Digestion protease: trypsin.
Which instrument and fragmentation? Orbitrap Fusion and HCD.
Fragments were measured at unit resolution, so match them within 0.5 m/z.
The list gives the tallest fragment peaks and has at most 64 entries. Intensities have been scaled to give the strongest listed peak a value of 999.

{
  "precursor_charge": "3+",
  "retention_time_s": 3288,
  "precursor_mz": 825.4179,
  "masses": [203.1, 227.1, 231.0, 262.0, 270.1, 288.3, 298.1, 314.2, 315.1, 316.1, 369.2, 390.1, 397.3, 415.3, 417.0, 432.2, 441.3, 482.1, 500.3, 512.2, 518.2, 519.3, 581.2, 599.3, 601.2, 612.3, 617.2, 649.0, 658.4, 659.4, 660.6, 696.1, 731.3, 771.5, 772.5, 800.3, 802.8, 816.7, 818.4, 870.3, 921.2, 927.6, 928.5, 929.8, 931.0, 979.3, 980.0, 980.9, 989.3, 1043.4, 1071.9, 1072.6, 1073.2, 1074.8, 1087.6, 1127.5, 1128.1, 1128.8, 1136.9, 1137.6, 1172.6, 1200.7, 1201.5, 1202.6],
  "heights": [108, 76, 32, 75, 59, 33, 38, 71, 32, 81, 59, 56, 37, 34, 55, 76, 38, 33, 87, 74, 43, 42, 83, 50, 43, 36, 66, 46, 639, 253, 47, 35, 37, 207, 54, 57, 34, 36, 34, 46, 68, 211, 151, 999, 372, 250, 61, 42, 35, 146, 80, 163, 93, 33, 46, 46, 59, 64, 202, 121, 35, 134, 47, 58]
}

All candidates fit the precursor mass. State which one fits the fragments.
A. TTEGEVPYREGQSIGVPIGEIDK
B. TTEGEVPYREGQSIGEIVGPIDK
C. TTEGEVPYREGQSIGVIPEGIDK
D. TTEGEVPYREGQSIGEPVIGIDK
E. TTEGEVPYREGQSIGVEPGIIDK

Answer: C (TTEGEVPYREGQSIGVIPEGIDK).

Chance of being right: 0.99
Peak labels: 203.1 = b_2, 262.0 = y_2, 314.2 = b_3-H2O, 432.2 = y_4, 518.2 = b_5, 599.3 = b_6-H2O, 617.2 = b_6, 658.4 = y_6, 659.4 = y_6 iso1, 771.5 = y_7, 772.5 = y_7 iso1, 802.8 = b_15 2+, 927.6 = y_9, 928.5 = y_9 iso1, 929.8 = y_17 2+, 979.3 = y_18 2+, 1043.4 = y_19 2+, 1071.9 = y_20 2+, 1136.9 = y_21 2+